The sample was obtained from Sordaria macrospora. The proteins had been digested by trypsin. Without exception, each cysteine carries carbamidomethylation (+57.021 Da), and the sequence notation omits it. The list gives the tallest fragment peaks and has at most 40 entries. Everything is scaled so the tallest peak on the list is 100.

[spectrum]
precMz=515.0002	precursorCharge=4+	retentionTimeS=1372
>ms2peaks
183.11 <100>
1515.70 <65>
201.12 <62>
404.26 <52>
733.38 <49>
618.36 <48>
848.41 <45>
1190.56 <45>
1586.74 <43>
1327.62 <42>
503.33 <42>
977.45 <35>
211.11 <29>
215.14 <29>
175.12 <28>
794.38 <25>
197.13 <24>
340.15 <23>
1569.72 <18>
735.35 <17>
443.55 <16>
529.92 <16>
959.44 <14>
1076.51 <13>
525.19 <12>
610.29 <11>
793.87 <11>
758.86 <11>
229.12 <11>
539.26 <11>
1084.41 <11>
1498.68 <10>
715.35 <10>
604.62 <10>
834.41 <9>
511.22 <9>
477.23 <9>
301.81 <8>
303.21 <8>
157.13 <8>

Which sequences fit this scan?
EVELASTHNVEDN(deam)DVTKR (99%)

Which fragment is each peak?
175.12 y1, 303.21 y2, 404.26 y3, 503.33 y4, 618.36 y5, 733.38 y6, 848.41 y7, 977.45 y8, 1076.51 y9, 1190.56 y10, 1327.62 y11, 1515.70 y13, 1586.74 y14, 793.87 y14(2+), 610.29 y16(3+), 229.12 b2, 959.44 y8-18, 1498.68 y13-17, 1569.72 y14-17, 211.11 b2-18, 340.15 b3-18, 201.12 a2

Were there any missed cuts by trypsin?
The count is 1, after K17.

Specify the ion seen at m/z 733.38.
The signal at m/z 733.38 is annotated y6: the last 6 residues (NDVTKR), charge 1+.

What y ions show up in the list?
y1, y2, y3, y4, y5, y6, y7, y8, y9, y10, y11, y13, y14 and y16.